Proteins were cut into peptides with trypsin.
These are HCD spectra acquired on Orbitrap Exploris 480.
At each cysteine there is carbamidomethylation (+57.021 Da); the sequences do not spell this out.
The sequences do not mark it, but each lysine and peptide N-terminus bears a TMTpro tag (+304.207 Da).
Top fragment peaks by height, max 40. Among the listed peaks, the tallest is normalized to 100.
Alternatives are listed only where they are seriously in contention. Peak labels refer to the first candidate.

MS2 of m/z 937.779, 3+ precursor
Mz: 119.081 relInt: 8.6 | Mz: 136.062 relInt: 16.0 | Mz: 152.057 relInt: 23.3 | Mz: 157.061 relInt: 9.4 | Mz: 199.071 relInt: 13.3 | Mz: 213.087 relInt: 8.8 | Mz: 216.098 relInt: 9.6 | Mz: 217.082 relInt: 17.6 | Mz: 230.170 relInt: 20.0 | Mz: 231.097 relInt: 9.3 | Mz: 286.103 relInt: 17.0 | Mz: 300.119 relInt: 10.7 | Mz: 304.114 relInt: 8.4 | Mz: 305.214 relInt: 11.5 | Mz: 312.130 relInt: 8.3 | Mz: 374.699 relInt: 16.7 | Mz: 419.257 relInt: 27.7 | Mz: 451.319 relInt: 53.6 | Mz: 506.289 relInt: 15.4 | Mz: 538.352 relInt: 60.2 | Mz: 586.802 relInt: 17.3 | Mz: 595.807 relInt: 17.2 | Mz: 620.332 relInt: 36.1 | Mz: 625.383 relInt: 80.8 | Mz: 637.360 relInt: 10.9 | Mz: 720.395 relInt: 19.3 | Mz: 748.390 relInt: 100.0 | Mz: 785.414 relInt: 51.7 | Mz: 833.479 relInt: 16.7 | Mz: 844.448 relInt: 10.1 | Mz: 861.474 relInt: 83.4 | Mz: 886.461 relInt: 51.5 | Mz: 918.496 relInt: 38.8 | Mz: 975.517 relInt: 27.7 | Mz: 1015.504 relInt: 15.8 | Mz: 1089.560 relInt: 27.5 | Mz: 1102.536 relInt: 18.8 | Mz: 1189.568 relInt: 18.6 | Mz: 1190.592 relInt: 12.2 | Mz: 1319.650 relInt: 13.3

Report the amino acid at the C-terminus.
Lysine (K)

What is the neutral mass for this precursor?
Taking the proton mass 1.00728 off the m/z and then multiplying by 3 gives 2810.315 Da.

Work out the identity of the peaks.
199.07 = int. ES-H2O, 213.09 = int. TE-H2O, 216.10 = int. NT, 217.08 = int. ES, 231.10 = int. TE, 286.10 = int. ESS-H2O, 304.11 = int. ESS, 305.21 = intact tag, 419.26 = b1, 451.32 = y1, 506.29 = b2, 538.35 = y2, 620.33 = b3, 625.38 = y3, 720.40 = a4, 748.39 = b4, 785.41 = y4, 833.48 = a5, 844.45 = b5-NH3, 861.47 = b5, 886.46 = y5, 918.50 = b6, 975.52 = b7, 1015.50 = y6, 1089.56 = b8, 1102.54 = y7, 1189.57 = y8, 1319.65 = b10

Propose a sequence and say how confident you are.
NSNQLGGNTESSESSETCSSK, firm, 99%

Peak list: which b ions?
b1, b2, b3, b4, b5, b6, b7, b8 and b10.

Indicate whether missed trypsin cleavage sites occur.
No missed sites.

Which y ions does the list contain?
y1, y2, y3, y4, y5, y6, y7 and y8.